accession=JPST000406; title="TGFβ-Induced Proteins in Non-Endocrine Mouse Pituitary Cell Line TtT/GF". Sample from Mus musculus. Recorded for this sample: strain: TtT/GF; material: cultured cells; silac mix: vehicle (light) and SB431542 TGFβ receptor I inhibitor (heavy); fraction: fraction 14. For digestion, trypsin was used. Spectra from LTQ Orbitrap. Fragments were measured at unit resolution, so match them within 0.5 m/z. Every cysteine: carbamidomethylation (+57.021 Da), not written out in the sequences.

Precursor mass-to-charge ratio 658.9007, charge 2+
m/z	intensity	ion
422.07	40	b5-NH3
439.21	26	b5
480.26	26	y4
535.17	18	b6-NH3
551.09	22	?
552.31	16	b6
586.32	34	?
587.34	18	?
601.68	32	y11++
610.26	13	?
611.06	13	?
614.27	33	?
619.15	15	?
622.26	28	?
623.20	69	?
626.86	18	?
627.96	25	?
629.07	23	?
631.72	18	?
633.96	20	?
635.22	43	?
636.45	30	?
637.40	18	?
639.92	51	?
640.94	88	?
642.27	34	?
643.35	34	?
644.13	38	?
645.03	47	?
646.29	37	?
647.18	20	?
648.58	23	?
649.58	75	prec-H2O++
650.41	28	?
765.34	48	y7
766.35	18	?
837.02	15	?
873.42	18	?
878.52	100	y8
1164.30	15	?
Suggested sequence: GGPNIITLADIVK(+6.02) (confidence 99%)
Chemical formula: C53[13C]6H103N15O18
Share of listed intensity explained: 30%
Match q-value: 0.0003
Neutral mass: 1315.787 Da
Order not fixed by the main ion series: P3-I5, T7-A9, D10-K13